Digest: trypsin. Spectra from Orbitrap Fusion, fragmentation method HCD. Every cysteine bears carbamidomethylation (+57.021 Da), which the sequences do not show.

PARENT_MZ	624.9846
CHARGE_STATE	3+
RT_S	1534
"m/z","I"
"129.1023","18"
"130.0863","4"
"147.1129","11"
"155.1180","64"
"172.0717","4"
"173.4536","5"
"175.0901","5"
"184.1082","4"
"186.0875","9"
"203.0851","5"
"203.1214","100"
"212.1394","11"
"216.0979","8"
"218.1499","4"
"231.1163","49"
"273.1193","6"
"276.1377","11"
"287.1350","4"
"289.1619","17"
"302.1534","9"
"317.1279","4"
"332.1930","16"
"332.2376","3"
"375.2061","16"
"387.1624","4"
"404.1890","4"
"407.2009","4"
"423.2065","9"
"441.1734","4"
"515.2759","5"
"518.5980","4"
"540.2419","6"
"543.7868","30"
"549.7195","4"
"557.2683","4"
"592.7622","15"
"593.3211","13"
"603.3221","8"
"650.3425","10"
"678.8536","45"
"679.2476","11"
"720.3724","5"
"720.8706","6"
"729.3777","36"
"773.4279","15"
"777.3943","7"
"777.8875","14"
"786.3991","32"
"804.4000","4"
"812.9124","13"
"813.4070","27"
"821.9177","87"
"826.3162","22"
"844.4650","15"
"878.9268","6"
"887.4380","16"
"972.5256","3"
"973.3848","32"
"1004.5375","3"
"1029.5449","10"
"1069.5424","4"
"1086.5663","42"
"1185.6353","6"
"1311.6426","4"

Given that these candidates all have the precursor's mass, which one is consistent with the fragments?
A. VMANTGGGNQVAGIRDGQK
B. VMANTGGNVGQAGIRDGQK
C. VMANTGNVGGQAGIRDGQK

The peptide is VMANTGNVGGQAGIRDGQK (C).

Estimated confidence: 99%
Labelled peaks: 147.1129 (y1 +K); 332.1930 (y3 +GQ); 603.3221 (y5 +RD); 773.4279 (y7 +GI); 844.4650 (y8 +A); 972.5256 (y9 +Q); 1029.5449 (y10 +G); 515.2759 (y10^2); 1086.5663 (y11 +G); 543.7868 (y11^2); 1185.6353 (y12 +V); 593.3211 (y12^2); 650.3425 (y13^2 +N); 678.8536 (y14^2 +G); 729.3777 (y15^2 +T); 786.3991 (y16^2 +N); 821.9177 (y17^2 +A); 887.4380 (y18^2 +M); 231.1163 (b2 +VM); 302.1534 (b3 +A); 129.1023 (y1-18); 130.0863 (y1-17); 1069.5424 (y11-17); 720.3724 (y15-18^2); 720.8706 (y15-17^2); 777.3943 (y16-18^2); 777.8875 (y16-17^2); 812.9124 (y17-18^2); 813.4070 (y17-17^2); 878.9268 (y18-17^2); 203.1214 (a2); 172.0717 (int GN); 175.0901 (int MA-28); 186.0875 (int AN); 203.0851 (int MA); 216.0979 (int NT); 273.1193 (int NTG); 287.1350 (int ANT); 317.1279 (int MAN); 387.1624 (int NTGN)